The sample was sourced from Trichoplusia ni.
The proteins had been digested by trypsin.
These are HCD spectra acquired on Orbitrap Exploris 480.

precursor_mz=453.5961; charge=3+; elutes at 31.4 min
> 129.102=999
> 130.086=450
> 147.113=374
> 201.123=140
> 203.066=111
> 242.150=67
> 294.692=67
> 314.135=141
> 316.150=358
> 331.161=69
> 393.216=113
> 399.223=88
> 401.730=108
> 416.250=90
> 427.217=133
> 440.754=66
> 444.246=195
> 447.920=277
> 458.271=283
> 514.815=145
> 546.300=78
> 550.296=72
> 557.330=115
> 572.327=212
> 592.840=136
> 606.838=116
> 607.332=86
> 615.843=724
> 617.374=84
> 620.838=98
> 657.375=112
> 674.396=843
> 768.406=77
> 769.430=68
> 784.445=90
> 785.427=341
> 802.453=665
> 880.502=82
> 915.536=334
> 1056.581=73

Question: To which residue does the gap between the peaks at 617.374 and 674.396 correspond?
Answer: The interval measures 57.022 and matches glycine (G), residue mass 57.021.

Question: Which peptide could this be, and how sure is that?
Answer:
* KSDILQGNRSLK [99%]

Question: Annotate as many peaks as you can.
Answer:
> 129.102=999 y1-H2O
> 130.086=450 y1-NH3
> 147.113=374 y1
> 201.123=140 int. SL
> 203.066=111 int. SD
> 242.150=67 int. LQ
> 294.692=67 ?
> 314.135=141 b3-NH3
> 316.150=358 int. SDI
> 331.161=69 b3
> 393.216=113 y7-NH3(2+)
> 399.223=88 ?
> 401.730=108 y7(2+)
> 416.250=90 a4
> 427.217=133 b4-NH3
> 440.754=66 ?
> 444.246=195 b4
> 447.920=277 precursor-NH3(3+)
> 458.271=283 y8(2+)
> 514.815=145 y9(2+)
> 546.300=78 ?
> 550.296=72 b10(2+)
> 557.330=115 b5
> 572.327=212 y10(2+)
> 592.840=136 ?
> 606.838=116 b11(2+)
> 607.332=86 y11-NH3(2+)
> 615.843=724 y11(2+)
> 617.374=84 y5
> 620.838=98 ?
> 657.375=112 ?
> 674.396=843 y6
> 768.406=77 ?
> 769.430=68 ?
> 784.445=90 y7-H2O
> 785.427=341 y7-NH3
> 802.453=665 y7
> 880.502=82 ?
> 915.536=334 y8
> 1056.581=73 ?

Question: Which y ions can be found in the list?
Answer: y1, y5, y6, y7, y8, y9, y10 and y11.

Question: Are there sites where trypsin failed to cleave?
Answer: Uncut after K1 and R9; total 2.

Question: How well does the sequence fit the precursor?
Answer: Theoretical m/z = 453.5965, thus error = -0.9 ppm.

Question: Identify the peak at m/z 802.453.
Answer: The m/z 802.453 peak is y7, meaning the last 7 residues (QGNRSLK), charge 1+.